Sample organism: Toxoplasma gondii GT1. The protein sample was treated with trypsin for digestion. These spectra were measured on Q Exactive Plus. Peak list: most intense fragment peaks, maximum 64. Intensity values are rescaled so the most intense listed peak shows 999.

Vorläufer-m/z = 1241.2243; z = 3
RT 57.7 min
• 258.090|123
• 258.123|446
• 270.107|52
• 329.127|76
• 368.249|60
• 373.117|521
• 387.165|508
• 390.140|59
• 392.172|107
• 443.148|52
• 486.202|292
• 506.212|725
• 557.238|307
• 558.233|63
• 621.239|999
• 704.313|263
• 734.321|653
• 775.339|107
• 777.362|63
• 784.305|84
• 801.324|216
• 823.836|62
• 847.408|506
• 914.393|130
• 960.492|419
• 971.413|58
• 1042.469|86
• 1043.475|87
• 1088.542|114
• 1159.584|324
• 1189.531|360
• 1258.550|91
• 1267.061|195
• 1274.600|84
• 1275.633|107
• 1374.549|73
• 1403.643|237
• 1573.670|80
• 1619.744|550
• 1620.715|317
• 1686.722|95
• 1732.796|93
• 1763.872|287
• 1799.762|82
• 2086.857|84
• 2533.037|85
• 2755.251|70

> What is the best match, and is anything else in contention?
1) AWEVPC(+57.02)DIAFPC(+57.02)ATQNEISEEDAQLLIDNGC(+57.02)R (prob. 0.99)

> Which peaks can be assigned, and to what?
y3+ +GC(+57.02)R 392.172, y4+ +N 506.212, y5+ +D 621.239, y6+ +I 734.321, y7+ +L 847.408, y8+ +L 960.492, y9+ +Q 1088.542, y10+ +A 1159.584, y11+ +D 1274.600, y12+ +E 1403.643, y14+ +SE 1619.744, y15+ +I 1732.796, y22++ 1267.061, b2+ +AW 258.123, b3+ +E 387.165, b8+ 971.413, b9+ +A 1042.469, b10+ +F 1189.531, y18-H2O++ 1043.475, y22-NH3++ 1258.550, int. PC(+57.02) 258.090, int. PC(+57.02)A 329.127, int. PC(+57.02)D 373.117, int. EVPC(+57.02) 486.202, int. PC(+57.02)DIA 557.238, int. PC(+57.02)ATQ 558.233

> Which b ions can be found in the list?
b2, b3, b8, b9 and b10.

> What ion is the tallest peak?
mz=621.239; ion=y5+; description=the last 5 residues (DNGCR), charge 1+

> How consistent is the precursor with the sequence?
The theoretical m/z is 1241.2238, which gives an error of +0.4 ppm.